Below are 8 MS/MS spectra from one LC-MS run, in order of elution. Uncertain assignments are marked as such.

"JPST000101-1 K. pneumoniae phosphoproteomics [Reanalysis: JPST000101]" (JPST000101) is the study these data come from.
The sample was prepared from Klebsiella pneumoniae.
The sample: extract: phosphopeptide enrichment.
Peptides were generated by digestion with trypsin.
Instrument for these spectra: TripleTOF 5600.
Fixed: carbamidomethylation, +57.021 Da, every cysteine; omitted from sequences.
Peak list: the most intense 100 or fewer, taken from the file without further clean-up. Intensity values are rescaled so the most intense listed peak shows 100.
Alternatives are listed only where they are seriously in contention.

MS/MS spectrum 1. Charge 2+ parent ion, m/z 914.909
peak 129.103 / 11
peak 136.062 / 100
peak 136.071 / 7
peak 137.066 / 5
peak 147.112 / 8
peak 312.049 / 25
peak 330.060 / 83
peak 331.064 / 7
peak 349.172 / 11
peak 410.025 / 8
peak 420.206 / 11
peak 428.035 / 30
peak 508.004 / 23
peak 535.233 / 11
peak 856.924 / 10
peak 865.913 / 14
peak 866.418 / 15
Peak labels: 147.112 -> y1+ +K | 349.172 -> y3+ +SD | 420.206 -> y4+ +A | 535.233 -> y5+ +D | 129.103 -> y1-H2O+ | 865.913 -> precursor-H3PO4++ | 866.418 -> precursor-H3PO4++ isotope
Proposed peptides:
#1 S[+79.9663]QSSDRAQQILDASDK	0.50
#2 SQSS[+79.9663]DRAQQILDASDK	0.20
#3 SQS[+79.9663]SDRAQQILDASDK	0.20

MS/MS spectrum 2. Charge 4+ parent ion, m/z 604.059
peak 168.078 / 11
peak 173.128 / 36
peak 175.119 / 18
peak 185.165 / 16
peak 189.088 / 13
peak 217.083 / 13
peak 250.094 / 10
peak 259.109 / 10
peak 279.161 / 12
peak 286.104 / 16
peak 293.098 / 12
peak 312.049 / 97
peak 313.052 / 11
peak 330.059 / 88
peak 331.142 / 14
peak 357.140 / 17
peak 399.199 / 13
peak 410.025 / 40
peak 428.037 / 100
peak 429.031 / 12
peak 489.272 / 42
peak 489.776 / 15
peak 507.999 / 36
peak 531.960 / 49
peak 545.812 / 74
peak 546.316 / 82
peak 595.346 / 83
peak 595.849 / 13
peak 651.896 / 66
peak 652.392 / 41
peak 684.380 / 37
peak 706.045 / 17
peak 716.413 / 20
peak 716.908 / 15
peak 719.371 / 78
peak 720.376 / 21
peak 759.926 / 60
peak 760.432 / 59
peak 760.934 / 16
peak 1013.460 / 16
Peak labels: 175.119 -> y1+ +R | 684.380 -> y6+ | 489.272 -> y8++ +HR | 545.812 -> y9++ +I | 595.346 -> y10++ +V | 651.896 -> y11++ +L | 716.413 -> y12++ +E | 759.926 -> y13++ +S | 399.199 -> b7-H3PO4++ | 1013.460 -> b9-H3PO4+ | 173.128 -> a2+ | 489.776 -> y8++ isotope | 546.316 -> y9++ isotope | 595.849 -> y10++ isotope | 652.392 -> y11++ isotope | 716.908 -> y12++ isotope | 760.432 -> y13++ isotope | 760.934 -> y13++ 2nd isotope
Proposed peptides:
#1 SIS[+79.9663]RNQESELVIHRPNGQIR	0.50
#2 S[+79.9663]ISRNQESELVIHRPNGQIR	0.40

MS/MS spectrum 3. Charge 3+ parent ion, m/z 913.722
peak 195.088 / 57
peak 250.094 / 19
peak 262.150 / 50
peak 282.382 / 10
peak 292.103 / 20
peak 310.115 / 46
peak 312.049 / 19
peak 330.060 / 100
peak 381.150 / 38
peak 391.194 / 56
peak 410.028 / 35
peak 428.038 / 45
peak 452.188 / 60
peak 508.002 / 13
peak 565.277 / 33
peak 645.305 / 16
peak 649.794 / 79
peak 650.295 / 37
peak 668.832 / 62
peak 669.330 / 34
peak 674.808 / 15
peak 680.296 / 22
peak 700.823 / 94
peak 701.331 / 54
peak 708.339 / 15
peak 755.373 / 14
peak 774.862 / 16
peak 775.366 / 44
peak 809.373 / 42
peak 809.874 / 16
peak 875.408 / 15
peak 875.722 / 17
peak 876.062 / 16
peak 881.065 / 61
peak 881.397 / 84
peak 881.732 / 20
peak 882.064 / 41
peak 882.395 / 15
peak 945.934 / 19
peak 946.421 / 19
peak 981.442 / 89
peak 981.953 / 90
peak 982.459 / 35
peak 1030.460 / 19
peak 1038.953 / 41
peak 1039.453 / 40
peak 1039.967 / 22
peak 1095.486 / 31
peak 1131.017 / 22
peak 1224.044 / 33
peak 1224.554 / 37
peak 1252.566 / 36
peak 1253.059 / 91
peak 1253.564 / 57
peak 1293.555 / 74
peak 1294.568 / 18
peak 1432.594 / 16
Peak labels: 262.150 -> y2+ +SR | 391.194 -> y3+ +E | 1293.555 -> y11+ | 774.862 -> y13++ +VR | 195.088 -> b2+ +HG | 310.115 -> b3+ +D | 381.150 -> b4+ +A | 452.188 -> b5+ +A | 565.277 -> b6+ +L | 680.296 -> b7+ +D | 809.373 -> y14-H3PO4++ | 945.934 -> y17-H3PO4++ | 981.442 -> y18-H3PO4++ | 1038.953 -> y19-H3PO4++ | 1095.486 -> y20-H3PO4++ | 1131.017 -> y21-H3PO4++ | 1224.044 -> y23-H3PO4++ | 1252.566 -> y24-H3PO4++ | 292.103 -> b3-H2O+ | 674.808 -> b14-H3PO4++ | 881.065 -> precursor-H3PO4+++ | 809.874 -> y14-H3PO4++ isotope | 881.397 -> precursor-H3PO4+++ isotope | 881.732 -> precursor-H3PO4+++ 2nd isotope | 882.064 -> precursor-H3PO4+++ 3rd isotope | 1039.453 -> y19-H3PO4++ isotope | 1224.554 -> y23-H3PO4++ isotope | 1253.059 -> y24-H3PO4++ isotope | 1253.564 -> y24-H3PO4++ 2nd isotope | 1294.568 -> y11+ isotope
Proposed peptides:
#1 HGDAALDAASDS[+79.9663]VRPLTVCGCDESR	0.95
#2 HGDAALDAAS[+79.9663]DSVRPLTVCGCDESR	0.05

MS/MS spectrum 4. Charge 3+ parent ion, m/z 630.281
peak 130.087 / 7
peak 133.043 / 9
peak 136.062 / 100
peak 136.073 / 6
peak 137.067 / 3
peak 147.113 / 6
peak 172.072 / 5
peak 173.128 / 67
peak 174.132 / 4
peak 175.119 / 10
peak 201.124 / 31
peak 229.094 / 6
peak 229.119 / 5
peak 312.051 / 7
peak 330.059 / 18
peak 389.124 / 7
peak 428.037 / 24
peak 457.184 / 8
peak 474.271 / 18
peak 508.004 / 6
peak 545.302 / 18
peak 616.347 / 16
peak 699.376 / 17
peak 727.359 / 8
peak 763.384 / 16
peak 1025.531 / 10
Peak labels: 147.113 -> y1+ +K | 474.271 -> y4+ +NNV | 545.302 -> y5+ +A | 616.347 -> y6+ +A | 763.384 -> y7+ +M[+15.9949] | 201.124 -> b2+ +TV | 130.087 -> y1-NH3+ | 229.119 -> y4-NH3++ | 173.128 -> a2+ | 172.072 -> internal-GN | 229.094 -> internal-NN | 389.124 -> internal-CGNG | 133.043 -> immonium C(cam) | 174.132 -> a2+ isotope
Proposed peptides:
#1 TVCGNGIGS[+79.9663]SLM[+15.9949]AANNVK	0.50
#2 TVCGNGIGSS[+79.9663]LM[+15.9949]AANNVK	0.35

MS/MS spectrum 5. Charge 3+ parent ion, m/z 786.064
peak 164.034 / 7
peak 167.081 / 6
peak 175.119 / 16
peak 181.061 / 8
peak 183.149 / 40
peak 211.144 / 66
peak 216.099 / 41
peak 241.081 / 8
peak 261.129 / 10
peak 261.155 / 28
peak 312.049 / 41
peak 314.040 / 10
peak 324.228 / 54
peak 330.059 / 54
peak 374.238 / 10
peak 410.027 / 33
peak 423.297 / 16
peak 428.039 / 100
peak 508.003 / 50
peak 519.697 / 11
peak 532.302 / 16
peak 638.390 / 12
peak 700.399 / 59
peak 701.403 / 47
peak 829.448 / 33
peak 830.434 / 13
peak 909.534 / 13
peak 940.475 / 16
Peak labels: 261.155 -> y2+ +NK | 374.238 -> y3+ +L | 532.302 -> y5+ +SA | 700.399 -> y7+ +PA | 829.448 -> y8+ +E | 216.099 -> b2+ +SQ | 638.390 -> b6+ | 940.475 -> y9-NH3+ | 324.228 -> internal-PII | 423.297 -> internal-PIIV | 701.403 -> y7+ isotope
Proposed peptides:
#1 SQPIIVVDGSGM[+15.9949]QAQEPASALNK	0.90

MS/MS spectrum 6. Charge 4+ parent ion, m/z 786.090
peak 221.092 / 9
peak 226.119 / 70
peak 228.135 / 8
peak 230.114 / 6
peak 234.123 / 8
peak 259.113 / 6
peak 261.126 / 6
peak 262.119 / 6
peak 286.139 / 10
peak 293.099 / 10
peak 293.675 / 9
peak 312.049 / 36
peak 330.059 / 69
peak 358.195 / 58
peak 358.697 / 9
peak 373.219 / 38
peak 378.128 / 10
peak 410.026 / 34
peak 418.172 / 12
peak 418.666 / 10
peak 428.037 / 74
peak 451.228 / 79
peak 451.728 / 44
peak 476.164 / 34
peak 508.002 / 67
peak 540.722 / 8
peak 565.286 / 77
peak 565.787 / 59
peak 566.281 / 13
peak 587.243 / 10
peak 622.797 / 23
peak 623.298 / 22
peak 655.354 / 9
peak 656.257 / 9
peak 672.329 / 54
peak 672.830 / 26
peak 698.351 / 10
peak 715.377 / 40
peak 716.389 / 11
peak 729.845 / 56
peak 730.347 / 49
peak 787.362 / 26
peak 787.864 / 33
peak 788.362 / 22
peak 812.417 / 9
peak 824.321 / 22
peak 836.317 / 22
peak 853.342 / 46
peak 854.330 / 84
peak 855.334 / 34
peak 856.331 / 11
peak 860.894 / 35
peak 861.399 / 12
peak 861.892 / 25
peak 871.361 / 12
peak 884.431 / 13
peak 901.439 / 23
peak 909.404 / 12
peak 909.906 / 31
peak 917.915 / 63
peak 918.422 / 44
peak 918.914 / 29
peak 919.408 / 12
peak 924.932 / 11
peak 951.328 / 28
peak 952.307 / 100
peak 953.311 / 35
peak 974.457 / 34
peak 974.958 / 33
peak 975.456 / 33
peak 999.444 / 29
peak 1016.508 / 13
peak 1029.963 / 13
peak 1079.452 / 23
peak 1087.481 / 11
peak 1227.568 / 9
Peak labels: 373.219 -> y3+ +PTR | 293.675 -> y5++ +GR | 358.195 -> y6++ +E | 451.228 -> y8++ +AD | 565.286 -> y10++ +LD | 622.797 -> y11++ +D | 672.329 -> y12++ +V | 729.845 -> y13++ +D | 860.894 -> y15++ +FD | 917.915 -> y16++ +N | 974.457 -> y17++ +I | 999.444 -> y9-NH3+ | 1227.568 -> y11-NH3+ | 909.404 -> y16-NH3++ | 1029.963 -> y18-NH3++ | 871.361 -> b8-H3PO4+ | 951.328 -> b8-H2O+ | 952.307 -> b8-NH3+ | 476.164 -> b8-H2O++ | 226.119 -> internal-PQ | 228.135 -> internal-IN | 234.123 -> internal-NF-CO | 262.119 -> internal-NF | 378.128 -> internal-FDD | 358.697 -> y6++ isotope | 451.728 -> y8++ isotope | 565.787 -> y10++ isotope | 623.298 -> y11++ isotope | 672.830 -> y12++ isotope | 730.347 -> y13++ isotope | 861.399 -> y15++ isotope | 918.422 -> y16++ isotope | 953.311 -> b8-NH3+ isotope | 974.958 -> y17++ isotope | 975.456 -> y17++ 2nd isotope
Proposed peptides:
#1 QS[+79.9663]SERDADPQINFDDVDLDADEGRPTR	0.45
#2 QSS[+79.9663]ERDADPQINFDDVDLDADEGRPTR	0.45

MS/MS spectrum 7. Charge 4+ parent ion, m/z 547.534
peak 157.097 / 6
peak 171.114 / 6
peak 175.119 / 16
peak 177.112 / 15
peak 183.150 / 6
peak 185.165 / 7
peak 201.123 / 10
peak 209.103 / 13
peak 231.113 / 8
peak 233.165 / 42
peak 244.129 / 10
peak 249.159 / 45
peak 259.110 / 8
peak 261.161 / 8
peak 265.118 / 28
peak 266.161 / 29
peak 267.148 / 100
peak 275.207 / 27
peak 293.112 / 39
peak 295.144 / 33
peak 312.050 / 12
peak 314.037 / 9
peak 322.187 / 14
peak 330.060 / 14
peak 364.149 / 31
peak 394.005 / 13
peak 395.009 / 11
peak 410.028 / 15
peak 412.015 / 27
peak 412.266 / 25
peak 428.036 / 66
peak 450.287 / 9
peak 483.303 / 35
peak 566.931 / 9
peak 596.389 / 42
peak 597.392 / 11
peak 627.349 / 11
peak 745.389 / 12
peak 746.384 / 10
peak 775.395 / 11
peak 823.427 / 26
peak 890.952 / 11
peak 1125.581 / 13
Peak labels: 275.207 -> y2+ +KK | 412.266 -> y3+ +H | 483.303 -> y4+ +A | 596.389 -> y5+ +L | 1125.581 -> y10+ | 627.349 -> y11++ +K | 295.144 -> b2+ +FF | 267.148 -> a2+ | 322.187 -> internal-LAH | 364.149 -> internal-YEA | 597.392 -> y5+ isotope
Proposed peptides:
#1 FFIYEAYKDDEAVLAHKK	0.90

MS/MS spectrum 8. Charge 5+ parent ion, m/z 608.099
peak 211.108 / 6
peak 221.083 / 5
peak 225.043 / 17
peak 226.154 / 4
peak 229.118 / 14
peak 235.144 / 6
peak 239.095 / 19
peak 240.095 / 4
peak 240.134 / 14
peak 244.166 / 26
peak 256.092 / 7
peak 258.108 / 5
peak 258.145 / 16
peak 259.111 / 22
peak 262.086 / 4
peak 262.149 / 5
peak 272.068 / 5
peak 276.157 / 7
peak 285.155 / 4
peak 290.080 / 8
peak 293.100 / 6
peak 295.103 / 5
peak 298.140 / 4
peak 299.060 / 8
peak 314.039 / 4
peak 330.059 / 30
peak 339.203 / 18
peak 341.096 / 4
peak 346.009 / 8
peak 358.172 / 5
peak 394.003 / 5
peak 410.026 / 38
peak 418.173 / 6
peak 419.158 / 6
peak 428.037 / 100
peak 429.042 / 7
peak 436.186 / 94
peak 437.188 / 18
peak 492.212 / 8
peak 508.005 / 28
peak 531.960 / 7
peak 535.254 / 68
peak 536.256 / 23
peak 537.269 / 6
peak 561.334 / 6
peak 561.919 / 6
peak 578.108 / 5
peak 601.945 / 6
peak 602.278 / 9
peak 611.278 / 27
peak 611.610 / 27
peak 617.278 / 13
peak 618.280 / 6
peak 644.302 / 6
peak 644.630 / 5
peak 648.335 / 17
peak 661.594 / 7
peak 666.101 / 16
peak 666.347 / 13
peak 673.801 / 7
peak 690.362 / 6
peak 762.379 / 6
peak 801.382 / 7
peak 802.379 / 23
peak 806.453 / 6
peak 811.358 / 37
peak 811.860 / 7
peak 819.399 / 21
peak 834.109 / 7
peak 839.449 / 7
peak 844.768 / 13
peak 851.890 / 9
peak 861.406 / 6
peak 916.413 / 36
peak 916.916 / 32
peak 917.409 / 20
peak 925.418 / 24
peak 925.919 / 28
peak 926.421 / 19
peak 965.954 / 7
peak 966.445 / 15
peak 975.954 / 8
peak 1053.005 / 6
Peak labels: 276.157 -> y2+ +EK | 436.186 -> y3+ +C | 535.254 -> y4+ +V | 648.335 -> y5+ +L | 762.379 -> y6+ +N | 819.399 -> y7+ +G | 229.118 -> b2+ +EV | 925.418 -> b16++ | 617.278 -> b16+++ | 1053.005 -> b19++ +VVG | 258.145 -> y2-H2O+ | 418.173 -> y3-H2O+ | 419.158 -> y3-NH3+ | 801.382 -> y7-H2O+ | 802.379 -> y7-NH3+ | 211.108 -> b2-H2O+ | 358.172 -> b3-H2O+ | 966.445 -> b8-NH3+ | 851.890 -> b15-H2O++ | 916.413 -> b16-H2O++ | 965.954 -> b17-H2O++ | 285.155 -> internal-LGN | 437.188 -> y3+ isotope | 536.256 -> y4+ isotope | 916.916 -> b16-H2O++ isotope | 925.919 -> b16++ isotope | 926.421 -> b16++ 2nd isotope
Proposed peptides:
#1 EVFQDLNHHGVYHSGEVVGLGNLVCEK	0.90